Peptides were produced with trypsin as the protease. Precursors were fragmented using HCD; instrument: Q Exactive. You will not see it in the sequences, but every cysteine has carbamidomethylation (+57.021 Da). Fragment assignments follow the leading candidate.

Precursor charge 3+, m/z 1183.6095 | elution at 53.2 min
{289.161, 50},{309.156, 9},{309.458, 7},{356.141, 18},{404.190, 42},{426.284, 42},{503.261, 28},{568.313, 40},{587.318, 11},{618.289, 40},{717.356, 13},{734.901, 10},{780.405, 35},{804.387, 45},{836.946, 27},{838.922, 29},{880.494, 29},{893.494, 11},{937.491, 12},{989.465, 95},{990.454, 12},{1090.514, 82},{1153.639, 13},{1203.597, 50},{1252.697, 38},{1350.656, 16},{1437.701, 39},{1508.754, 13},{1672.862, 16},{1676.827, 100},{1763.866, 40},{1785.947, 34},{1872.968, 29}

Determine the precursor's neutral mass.
3547.807 Da; that is (m/z − 1.00728) times 3.

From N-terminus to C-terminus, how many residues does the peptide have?
Residue count: 34.

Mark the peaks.
y3 = 289.161, y4 = 404.190, y5 = 503.261, y6 = 618.289, y7 = 717.356, y8 = 804.387, y10 = 989.465, y11 = 1090.514, y12 = 1203.597, y13 = 1350.656, y14 = 1437.701, y15 = 1508.754, y17 = 1676.827, y17^2 = 838.922, y18 = 1763.866, b4 = 426.284, b8 = 880.494, b11 = 1153.639, b12 = 1252.697, b14^2 = 780.405, b15 = 1672.862, b15^2 = 836.946, b16 = 1785.947, b16^2 = 893.494, b17 = 1872.968, b11-H2O^2 = 568.313, PAASFI internal = 587.318

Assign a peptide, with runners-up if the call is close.
  RIGVPEEVSSVVCFLLSPAASFITGQSVDVDGGR - 0.99

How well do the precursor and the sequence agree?
Calc. m/z 1183.6066, error +2.4 ppm.